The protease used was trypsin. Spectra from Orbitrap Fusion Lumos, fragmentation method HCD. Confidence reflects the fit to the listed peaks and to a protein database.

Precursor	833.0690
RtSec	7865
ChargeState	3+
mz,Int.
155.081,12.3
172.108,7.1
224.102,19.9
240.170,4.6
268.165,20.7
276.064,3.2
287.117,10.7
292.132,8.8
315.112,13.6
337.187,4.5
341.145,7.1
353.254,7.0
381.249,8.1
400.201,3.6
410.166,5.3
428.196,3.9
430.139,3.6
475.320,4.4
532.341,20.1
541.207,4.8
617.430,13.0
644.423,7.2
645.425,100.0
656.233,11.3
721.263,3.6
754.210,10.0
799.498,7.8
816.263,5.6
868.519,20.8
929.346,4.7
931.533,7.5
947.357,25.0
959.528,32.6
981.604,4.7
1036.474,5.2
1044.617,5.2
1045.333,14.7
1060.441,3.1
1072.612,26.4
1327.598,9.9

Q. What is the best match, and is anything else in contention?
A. {"(+304.21)-GLGLPGC(+57.02)IPGLLPENS(+79.97)MDC(+57.02)I": "very high, 99%"}

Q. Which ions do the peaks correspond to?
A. 155.081 is internal PG; 268.165 is internal GLP; 276.064 is internal DC(+57.02); 292.132 is y2; 315.112 is internal PGC(+57.02); 341.145 is internal PEN; 381.249 is internal LGLP; 428.196 is internal LPGC(+57.02); 475.320 is b2; 532.341 is b3; 617.430 is a4; 645.425 is b4; 721.263 is y6-H3PO4; 754.210 is internal PENS(+79.97)MD; 799.498 is b6; 931.533 is a7; 947.357 is y8-H3PO4; 959.528 is b7; 1044.617 is a8; 1045.333 is y8; 1060.441 is y9-H3PO4; 1072.612 is b8; 1327.598 is y12-H3PO4

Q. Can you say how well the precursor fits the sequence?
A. By calculation the m/z is 833.0669, which means an error of +2.5 ppm.

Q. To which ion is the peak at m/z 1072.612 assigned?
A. The ion observed at m/z 1072.612 is b8. It represents the first 8 residues (GLGLPGCI), charge 1+.